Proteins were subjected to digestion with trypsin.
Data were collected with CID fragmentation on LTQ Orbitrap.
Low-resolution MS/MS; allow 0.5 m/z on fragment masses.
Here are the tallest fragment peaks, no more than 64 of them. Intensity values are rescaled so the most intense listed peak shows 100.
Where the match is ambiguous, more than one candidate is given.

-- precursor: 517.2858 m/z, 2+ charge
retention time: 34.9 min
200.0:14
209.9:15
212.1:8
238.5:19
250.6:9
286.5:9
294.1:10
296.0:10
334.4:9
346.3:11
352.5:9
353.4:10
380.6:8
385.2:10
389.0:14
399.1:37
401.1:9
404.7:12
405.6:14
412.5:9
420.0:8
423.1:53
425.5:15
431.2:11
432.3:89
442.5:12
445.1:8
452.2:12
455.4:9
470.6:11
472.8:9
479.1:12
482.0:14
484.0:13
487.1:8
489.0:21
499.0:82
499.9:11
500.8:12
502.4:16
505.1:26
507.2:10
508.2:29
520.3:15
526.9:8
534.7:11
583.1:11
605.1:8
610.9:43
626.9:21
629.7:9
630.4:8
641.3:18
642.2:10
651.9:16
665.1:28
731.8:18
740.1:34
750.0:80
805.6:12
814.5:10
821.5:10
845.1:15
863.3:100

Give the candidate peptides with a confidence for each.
{"GIIDLVEM(ox)K": 0.98}

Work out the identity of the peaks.
  294.1 y2
  399.1 b4
  423.1 y3
  432.3 y7++
  508.2 prec-H2O++
  740.1 b7
  750.0 y6
  863.3 y7